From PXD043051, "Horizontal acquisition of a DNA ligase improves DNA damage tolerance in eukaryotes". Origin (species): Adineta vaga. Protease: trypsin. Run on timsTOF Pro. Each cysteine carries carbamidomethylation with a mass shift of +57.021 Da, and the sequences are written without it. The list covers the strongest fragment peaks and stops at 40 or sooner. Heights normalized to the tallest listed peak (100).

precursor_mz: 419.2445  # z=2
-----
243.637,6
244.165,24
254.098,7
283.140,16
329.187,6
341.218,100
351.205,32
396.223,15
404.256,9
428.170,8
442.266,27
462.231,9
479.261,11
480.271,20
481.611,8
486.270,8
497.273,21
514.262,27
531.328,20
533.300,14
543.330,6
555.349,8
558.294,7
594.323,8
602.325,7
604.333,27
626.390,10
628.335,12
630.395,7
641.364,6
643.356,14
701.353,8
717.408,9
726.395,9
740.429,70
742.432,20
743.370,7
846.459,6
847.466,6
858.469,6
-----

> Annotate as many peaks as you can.
244.165 y2 | 341.218 y3 | 442.266 y4 | 555.349 y5 | 626.390 y6 | 740.429 y7 | 283.140 b3 | 396.223 b4 | 497.273 b5 | 594.323 b6 | 479.261 b5-H2O

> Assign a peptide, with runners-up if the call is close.
PNALTPPK
How sure: high, 99%

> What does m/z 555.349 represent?
You are looking at y5 at m/z 555.349, which corresponds to the last 5 residues (LTPPK), charge 1+.

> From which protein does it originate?
Sodium/potassium-transporting ATPase subunit alpha (EDS130_LOCUS7009, A0A813VFH9, Adineta ricciae), residues 62 to 69; number of other genes with the same peptide: 7.

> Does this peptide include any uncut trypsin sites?
None present.

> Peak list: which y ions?
y2, y3, y4, y5, y6 and y7.